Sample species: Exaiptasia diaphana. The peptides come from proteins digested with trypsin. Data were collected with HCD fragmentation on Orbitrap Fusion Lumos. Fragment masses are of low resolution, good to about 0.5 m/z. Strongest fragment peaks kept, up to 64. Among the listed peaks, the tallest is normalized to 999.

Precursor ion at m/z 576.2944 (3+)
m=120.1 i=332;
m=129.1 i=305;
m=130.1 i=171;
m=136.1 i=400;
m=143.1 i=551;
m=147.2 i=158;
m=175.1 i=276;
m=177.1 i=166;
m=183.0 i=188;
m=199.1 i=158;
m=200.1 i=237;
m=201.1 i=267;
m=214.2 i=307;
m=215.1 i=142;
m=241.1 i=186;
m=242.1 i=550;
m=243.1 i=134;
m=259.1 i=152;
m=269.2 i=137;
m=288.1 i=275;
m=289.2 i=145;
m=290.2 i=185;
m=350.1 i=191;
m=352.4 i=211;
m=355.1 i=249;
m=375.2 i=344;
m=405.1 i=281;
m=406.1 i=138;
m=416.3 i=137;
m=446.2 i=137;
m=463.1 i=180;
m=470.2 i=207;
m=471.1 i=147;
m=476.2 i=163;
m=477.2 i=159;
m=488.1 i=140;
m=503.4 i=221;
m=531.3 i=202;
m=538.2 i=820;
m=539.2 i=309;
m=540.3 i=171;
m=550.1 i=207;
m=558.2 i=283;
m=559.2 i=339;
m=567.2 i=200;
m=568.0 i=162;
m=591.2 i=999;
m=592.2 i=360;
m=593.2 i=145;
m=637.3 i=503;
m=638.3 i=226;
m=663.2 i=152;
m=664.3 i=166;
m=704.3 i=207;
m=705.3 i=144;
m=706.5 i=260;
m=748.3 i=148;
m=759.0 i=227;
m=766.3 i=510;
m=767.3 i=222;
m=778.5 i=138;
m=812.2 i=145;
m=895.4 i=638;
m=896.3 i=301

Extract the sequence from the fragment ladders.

The precursor at m/z 576.2944 with charge 3+ has a neutral mass of 1725.861 Da.

The y ladder begins at 19.018 (water plus a proton) and is read from the C-terminus:
y1 175.1: +156.1 = R
y2 288.1: +113.0 = L/I
y3 375.2: +87.1 = S
y4 538.2: +163.0 = Y
y5 637.3: +99.1 = V
y6 766.3: +129.0 = E
y7 895.4: +129.1 = E
Step from the last y ion to MH+: 831.5 = an unread stretch

b series | from N-terminus | start H+ (1.007):
b2 242.1: +241.1 = perhaps K/Q + L/I (order unknown)
b3 405.1: +163.0 = Y
b4 476.2: +71.1 = A
b5 591.2: +115.0 = D
b6 704.3: +113.1 = L/I

b 704.3 plus y 895.4 differs from the neutral mass plus two protons by 128.2 = K/Q

Combined: {241.1}YADL(K/Q)EEVYSLR. These steps give only the mass of each gap. Any L could be I.

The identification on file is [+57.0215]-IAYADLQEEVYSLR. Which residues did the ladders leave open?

The gap of 241.1 is [+57.0215]-IA, calculated 241.143.
Its calculated mass is 1725.857 Da, and the precursor gives 1725.861.

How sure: fairly confident, 85%
Ions assigned: b5 at 591.2 | y4 at 538.2 | y7 at 895.4 | a1 at 143.1 | b2 at 242.1 | y6 at 766.3 | y5 at 637.3 | immonium Y at 136.1 | b5 M+1 at 592.2 | y3 at 375.2 | y4 M+1 at 539.2 | a2 at 214.2 | y7 M+1 at 896.3 | b3 at 405.1 | y1 at 175.1 | y2 at 288.1 | y5 M+1 at 638.3 | y6 M+1 at 767.3 | b6 at 704.3 | b4 at 476.2 | y6-H2O at 748.3